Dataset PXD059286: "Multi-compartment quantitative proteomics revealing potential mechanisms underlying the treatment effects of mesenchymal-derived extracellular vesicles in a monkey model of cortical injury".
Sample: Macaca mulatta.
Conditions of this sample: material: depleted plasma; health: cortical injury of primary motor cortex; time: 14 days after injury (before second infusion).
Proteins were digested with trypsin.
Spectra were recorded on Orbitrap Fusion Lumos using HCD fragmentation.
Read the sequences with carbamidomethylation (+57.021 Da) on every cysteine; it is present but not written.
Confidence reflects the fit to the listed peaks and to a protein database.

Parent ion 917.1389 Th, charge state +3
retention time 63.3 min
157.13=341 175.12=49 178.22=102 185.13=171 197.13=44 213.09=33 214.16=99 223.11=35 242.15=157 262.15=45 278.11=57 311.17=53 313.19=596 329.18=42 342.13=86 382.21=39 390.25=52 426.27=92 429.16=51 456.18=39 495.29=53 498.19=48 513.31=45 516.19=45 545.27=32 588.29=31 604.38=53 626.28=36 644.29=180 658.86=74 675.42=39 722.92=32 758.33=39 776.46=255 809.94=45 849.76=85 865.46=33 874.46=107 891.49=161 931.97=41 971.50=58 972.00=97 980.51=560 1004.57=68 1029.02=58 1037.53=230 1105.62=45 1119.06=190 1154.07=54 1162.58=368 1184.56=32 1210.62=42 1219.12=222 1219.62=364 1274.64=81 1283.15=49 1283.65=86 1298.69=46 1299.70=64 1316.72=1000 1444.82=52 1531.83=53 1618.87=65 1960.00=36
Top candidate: AIQLSYNPDESSKPNTIDTATLKSR, 99%
Modified residues: none; Calculated mass: 2748.3930 Da; Mass error: +0.7 ppm; Backbone bonds with an ion: 21 of 24; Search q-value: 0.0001; Order not fixed by the main ion series: A1-I2, P14-N15, T21-L22
Annotation: 157.13 (a(2)) | 175.12 (y(1)) | 185.13 (b(2)) | 213.09 (int. PD) | 214.16 (int. IQ-28) | 242.15 (int. IQ) | 262.15 (y(2)) | 278.11 (int. YN) | 311.17 (int. QLS-18) | 313.19 (b(3)) | 329.18 (int. QLS) | 342.13 (int. PDE) | 390.25 (y(3)) | 426.27 (b(4)) | 429.16 (int. PDES) | 456.18 (int. NPDE) | 495.29 (b(5)-18) | 513.31 (b(5)) | 516.19 (int. PDESS) | 604.38 (y(5)) | 644.29 (int. PDESSK) | 658.86 (y(12)^2) | 675.42 (y(6)) | 722.92 (y(13)^2) | 776.46 (y(7)) | 809.94 (y(15)^2) | 865.46 (y(16)-18^2) | 874.46 (y(16)^2) | 891.49 (y(8)) | 931.97 (y(17)^2) | 971.50 (y(18)-18^2) | 972.00 (y(18)-17^2) | 980.51 (y(18)^2) | 1004.57 (y(9)) | 1029.02 (y(19)-17^2) | 1037.53 (y(19)^2) | 1105.62 (y(10)) | 1119.06 (y(20)^2) | 1154.07 (y(21)-17^2) | 1162.58 (y(21)^2) | 1219.12 (y(22)^2) | 1219.62 (y(22)^2 iso1) | 1274.64 (y(23)-17^2) | 1283.15 (y(23)^2) | 1283.65 (y(23)^2 iso1) | 1299.70 (y(12)-17) | 1316.72 (y(12)) | 1444.82 (y(13)) | 1531.83 (y(14)) | 1618.87 (y(15)) | 1960.00 (y(18))